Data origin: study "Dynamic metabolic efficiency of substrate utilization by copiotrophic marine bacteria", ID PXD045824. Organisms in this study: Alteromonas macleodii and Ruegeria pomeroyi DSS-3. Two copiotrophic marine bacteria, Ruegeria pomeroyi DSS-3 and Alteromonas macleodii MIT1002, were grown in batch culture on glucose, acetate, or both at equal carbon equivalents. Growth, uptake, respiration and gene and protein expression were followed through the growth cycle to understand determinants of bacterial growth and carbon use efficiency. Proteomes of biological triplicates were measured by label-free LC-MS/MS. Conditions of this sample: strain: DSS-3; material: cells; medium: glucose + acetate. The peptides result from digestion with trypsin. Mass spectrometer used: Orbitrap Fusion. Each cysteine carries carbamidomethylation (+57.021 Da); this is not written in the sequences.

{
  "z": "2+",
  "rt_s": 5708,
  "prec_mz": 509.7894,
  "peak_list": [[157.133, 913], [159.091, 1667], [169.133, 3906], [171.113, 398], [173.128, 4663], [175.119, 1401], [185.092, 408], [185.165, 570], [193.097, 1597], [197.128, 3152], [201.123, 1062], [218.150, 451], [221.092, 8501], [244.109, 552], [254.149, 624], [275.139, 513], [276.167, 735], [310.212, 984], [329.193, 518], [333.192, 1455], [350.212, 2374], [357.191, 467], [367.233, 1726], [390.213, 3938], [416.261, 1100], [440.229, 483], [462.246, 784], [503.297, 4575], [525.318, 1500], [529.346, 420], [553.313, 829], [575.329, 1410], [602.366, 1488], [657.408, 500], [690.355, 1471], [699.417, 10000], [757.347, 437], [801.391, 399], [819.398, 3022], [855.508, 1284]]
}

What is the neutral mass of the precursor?
Taking the proton mass 1.00728 off the m/z and then multiplying by 2 gives 1017.564 Da.

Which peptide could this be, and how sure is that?
YGVPVIGWK (prob. 99%)

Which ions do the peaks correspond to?
mz,ion
333.192,y2
390.213,y3
503.297,y4
602.366,y5
699.417,y6
350.212,y6 2+
855.508,y8
221.092,b2
193.097,a2
169.133,int. VP-CO
171.113,int. IG
197.128,int. VP
244.109,int. GW
254.149,int. GVP
310.212,int. PVI
357.191,int. IGW
367.233,int. PVIG
553.313,int. PVIGW
159.091,W immonium
Probable co-eluting peptide: SLEDLWTR, charge 2, m/z 510.26; its peaks: y1 175.119, b2 201.123, y2 276.167, y3 462.246, y4 575.329, y5 690.355, y6 819.398